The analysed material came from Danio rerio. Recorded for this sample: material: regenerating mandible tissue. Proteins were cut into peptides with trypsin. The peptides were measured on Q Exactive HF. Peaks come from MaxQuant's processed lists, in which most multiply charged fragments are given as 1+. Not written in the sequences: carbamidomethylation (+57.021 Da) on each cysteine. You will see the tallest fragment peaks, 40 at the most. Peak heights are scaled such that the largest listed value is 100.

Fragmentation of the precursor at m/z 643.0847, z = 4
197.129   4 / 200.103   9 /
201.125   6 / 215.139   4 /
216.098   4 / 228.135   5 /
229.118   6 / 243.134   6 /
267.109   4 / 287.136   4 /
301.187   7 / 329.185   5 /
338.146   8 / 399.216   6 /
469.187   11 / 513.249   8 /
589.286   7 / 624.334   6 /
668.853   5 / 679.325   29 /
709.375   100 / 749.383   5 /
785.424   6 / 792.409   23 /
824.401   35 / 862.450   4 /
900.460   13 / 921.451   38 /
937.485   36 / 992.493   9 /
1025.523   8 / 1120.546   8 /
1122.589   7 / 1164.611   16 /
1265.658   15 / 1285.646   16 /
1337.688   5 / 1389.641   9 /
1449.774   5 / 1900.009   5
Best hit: EHAMPLLEAQLATGGIIDPVNSHR 0.98
Calculated monoisotopic mass: 2568.3119 Da | Matched intensity: 81% | Protein's organism: Danio rerio | Measured neutral mass: 2568.310 Da
Matched peaks: 709.38 (y6+) | 921.45 (b8+) | 937.49 (y8+) | 824.40 (y7+) | 679.33 (b6+) | 792.41 (b7+) | 1164.61 (y11+) | 1265.66 (y12+) | 469.19 (b4+) | 200.10 (internal AQ) | 992.49 (b9+) | 513.25 (y4+) | 1120.55 (b10+) | 338.15 (b3+) | 201.13 (internal ID-CO) | 624.33 (y12-H2O++) | 243.13 (internal LE) | 229.12 (internal ID) | 228.14 (internal GGI) | 329.19 (internal TGGI) | 668.85 (y13++) | 1449.77 (y14+) | 216.10 (internal TGG) | 267.11 (b2+) | 287.14 (internal ATGG) | 215.14 (internal LE-CO) | 197.13 (internal PV)